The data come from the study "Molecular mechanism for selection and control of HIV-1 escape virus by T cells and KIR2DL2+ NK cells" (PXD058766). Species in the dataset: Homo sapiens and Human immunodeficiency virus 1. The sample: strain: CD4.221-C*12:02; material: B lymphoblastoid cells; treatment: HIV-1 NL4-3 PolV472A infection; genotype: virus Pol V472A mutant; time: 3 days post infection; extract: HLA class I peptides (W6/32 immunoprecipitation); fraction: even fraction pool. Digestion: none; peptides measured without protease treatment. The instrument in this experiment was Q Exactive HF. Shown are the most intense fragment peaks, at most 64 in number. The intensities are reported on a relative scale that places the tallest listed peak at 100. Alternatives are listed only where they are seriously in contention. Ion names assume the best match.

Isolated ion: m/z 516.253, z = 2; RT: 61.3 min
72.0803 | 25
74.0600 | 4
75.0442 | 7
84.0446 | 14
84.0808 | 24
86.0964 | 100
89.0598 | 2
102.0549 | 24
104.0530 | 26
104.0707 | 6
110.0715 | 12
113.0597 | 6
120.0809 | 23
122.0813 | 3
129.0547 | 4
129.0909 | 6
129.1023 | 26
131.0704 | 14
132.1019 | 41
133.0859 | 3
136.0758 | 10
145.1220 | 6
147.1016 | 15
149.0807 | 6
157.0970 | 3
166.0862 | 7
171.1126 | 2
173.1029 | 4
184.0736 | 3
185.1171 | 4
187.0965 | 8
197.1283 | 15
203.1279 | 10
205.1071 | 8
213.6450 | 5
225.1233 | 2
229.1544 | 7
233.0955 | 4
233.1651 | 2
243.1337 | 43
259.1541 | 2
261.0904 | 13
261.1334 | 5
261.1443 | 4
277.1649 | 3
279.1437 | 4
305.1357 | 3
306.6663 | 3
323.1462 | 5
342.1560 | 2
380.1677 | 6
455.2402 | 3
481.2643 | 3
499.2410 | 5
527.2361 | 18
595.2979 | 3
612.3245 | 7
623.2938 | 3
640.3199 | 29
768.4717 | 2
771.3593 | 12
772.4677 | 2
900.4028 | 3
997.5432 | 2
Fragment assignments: immonium E-H2O = 84.04, immonium L/I = 86.10, immonium E = 102.05, immonium M = 104.05, immonium H = 110.07, immonium F = 120.08, y_1 = 132.10, internal-ME-CO = 233.10, y_2-H2O = 243.13, internal-ME = 261.09, y_2 = 261.14, b_3-H2O = 305.14, b_3 = 323.15, internal-HGF = 342.16, b_4 = 380.17, internal-HGFI = 455.24, a_5 = 499.24, b_5 = 527.24, a_6 = 612.32, b_6-NH3 = 623.29, b_6 = 640.32, b_7 = 771.36, b_8 = 900.40
Top hit: NAHGFIMEL [99%]
PTMs: none; Elemental formula: C46H70N12O13S; Theoretical neutral mass: 1030.4906 Da; Share of listed intensity explained: 59%; Backbone bonds with an ion: 6 of 8; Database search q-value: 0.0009; Source protein: ABC-type oligopeptide transporter ABCB9 (ABCB9, Q9NP78); Protein positions: 620-628; Species: Homo sapiens; Measured neutral mass: 1030.491 Da; Residues whose order the peaks leave open: N1-H3